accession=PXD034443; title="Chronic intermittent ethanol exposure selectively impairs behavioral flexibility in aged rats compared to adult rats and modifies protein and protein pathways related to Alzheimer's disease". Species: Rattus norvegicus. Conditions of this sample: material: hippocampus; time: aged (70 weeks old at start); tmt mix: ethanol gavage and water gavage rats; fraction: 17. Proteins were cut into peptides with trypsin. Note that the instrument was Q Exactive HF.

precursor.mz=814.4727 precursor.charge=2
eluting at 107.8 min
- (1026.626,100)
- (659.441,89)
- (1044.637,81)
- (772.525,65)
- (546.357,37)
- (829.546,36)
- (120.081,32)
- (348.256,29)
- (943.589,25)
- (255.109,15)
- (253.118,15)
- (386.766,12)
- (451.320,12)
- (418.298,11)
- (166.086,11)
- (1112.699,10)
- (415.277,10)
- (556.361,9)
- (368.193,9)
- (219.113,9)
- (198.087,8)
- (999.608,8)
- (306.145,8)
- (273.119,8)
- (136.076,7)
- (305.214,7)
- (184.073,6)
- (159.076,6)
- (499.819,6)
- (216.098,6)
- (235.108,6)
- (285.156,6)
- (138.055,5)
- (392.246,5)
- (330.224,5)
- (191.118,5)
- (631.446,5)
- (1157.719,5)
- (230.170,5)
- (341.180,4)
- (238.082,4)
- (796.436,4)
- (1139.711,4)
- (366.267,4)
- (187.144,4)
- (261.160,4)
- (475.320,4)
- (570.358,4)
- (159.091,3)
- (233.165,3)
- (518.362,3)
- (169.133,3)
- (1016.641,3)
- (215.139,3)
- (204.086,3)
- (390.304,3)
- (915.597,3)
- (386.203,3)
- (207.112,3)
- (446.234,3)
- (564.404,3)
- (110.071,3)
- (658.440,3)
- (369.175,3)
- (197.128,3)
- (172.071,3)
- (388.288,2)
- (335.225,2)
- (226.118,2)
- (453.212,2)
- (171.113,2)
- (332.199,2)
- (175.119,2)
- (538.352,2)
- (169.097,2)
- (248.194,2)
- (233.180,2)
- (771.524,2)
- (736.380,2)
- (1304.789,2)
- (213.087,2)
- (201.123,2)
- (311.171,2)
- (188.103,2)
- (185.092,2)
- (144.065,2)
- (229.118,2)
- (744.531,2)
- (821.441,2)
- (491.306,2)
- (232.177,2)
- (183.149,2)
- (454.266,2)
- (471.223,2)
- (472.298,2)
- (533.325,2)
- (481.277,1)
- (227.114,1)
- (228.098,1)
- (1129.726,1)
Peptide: [+304.2071]-LGAILGNTIFASF [99%]
PTMs: a TMTpro tag on the N-terminus | Molecular formula: C71[13C]7H123N15[15N]2O20 | Calculated mass: 1626.9306 Da | Bonds covered: 12 of 12 | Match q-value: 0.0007 | Measured neutral mass: 1626.931 Da
Matched peaks: imm. F 120.081; internal-AS 159.076; y1+ 166.086; internal-LG 171.113; internal-GN 172.071; internal-TI-CO 187.144; internal-NT-CO 188.103; internal-FA-CO 191.118; internal-TI-H2O 197.128; internal-NT-H2O 198.087; internal-TI 215.139; internal-NT 216.098; internal-FA 219.113; internal-IF-CO 233.165; y2-H2O+ 235.108; y2+ 253.118; internal-GNT-H2O 255.109; internal-IF 261.160; internal-GNT 273.119; internal-LGN 285.156; cleaved tag 305.214; y3-H2O+ 306.145; internal-IFA 332.199; internal-LGNT 386.203; a1+ 390.304; b1+ 418.298; y4-H2O+ 453.212; y4+ 471.223; b2+ 475.320; a3+ 518.362; b3+ 546.357; a4+ 631.446; b4+ 659.441; a5+ 744.531; b5+ 772.525; b6+ 829.546; a7+ 915.597; b7+ 943.589; a8+ 1016.641; b8-H2O+ 1026.626; b8+ 1044.637; a9+ 1129.726; b9-H2O+ 1139.711; b9+ 1157.719; b10+ 1304.789